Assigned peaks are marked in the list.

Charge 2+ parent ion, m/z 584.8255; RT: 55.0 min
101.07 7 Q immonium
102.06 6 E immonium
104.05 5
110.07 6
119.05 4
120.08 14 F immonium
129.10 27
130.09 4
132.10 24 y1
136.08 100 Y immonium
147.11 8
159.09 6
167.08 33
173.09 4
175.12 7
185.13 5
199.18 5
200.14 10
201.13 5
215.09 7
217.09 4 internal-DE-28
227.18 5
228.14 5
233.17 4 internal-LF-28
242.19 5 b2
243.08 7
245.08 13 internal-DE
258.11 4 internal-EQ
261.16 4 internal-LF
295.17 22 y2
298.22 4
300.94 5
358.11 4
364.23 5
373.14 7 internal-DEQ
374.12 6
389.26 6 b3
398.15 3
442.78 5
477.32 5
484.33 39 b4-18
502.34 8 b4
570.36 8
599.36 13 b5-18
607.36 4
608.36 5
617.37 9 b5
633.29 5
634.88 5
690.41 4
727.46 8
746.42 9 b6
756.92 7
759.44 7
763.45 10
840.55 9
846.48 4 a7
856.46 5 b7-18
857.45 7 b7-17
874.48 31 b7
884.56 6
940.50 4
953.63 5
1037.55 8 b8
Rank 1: KLFLDEQYL
Conf.: 0.99
Chemical formula: C56H85N11O16
Precursor mass error: +16.1 ppm
Bonds covered: 7 of 8
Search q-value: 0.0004
Observed mass: 1167.636 Da

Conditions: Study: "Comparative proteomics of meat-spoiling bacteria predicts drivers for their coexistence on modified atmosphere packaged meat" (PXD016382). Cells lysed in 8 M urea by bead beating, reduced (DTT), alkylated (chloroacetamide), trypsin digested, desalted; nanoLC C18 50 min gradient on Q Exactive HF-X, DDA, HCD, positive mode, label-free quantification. Recorded for this sample: material: bacterial cells; medium: meat simulation medium; time: exponential growth phase. The peptides result from digestion with trypsin. Fragmentation by HCD; spectra measured on Q Exactive HF-X.